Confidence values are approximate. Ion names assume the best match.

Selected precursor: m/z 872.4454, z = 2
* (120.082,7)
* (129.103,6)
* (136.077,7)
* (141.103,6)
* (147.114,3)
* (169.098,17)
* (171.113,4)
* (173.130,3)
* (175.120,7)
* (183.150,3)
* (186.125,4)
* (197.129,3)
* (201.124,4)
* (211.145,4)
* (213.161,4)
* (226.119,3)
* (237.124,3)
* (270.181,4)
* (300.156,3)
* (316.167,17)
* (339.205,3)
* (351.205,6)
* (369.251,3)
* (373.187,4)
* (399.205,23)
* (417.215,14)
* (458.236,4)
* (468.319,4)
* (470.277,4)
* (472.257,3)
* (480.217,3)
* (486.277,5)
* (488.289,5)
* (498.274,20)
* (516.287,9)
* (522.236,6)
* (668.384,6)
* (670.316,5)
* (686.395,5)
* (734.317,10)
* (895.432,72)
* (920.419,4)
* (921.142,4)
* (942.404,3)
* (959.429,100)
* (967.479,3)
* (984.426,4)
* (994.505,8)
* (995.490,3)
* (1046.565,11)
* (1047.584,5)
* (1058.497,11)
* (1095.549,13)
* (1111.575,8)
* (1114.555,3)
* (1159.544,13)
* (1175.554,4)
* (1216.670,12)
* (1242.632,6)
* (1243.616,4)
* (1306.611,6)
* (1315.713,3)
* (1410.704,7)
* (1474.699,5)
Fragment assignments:
* 120.082 = F immonium
* 171.113 = b2
* 175.120 = y1
* 270.181 = b3
* 316.167 = internal PAF
* 417.215 = internal PAFT
* 458.236 = y4-CH4SO
* 480.217 = y8^2+
* 516.287 = internal PAFTV
* 522.236 = y4
* 668.384 = b7-H2O
* 670.316 = y6-CH4SO
* 686.395 = b7
* 734.317 = y6
* 895.432 = y8-CH4SO
* 942.404 = y8-NH3
* 959.429 = y8
* 1058.497 = y9
* 1095.549 = y10-CH4SO
* 1159.544 = y10
* 1306.611 = y11
* 1410.704 = y13-CH4SO
* 1474.699 = y13
Putative IDs:
1. LGVPAFTVPQPDEAM[Oxidation]R - 99%
PTMs: oxidation on M15
Elemental formula: C77H122N20O24S
Matched intensity: 58%
Precursor neutral mass: 1742.876 Da
Residues whose order the peaks leave open: L1-G2, P4-A5, P9-Q10, P11-D12, E13-M15

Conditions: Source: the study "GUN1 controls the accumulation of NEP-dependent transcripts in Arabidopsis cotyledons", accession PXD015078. Organism: Arabidopsis thaliana. The sample: strain: Col-0; genotype: wild type; material: seedlings (cotyledons); treatment: lincomycin; time: 6 days after sowing; extract: soluble protein fraction. The enzyme used for digestion was trypsin. Acquired on Q Exactive.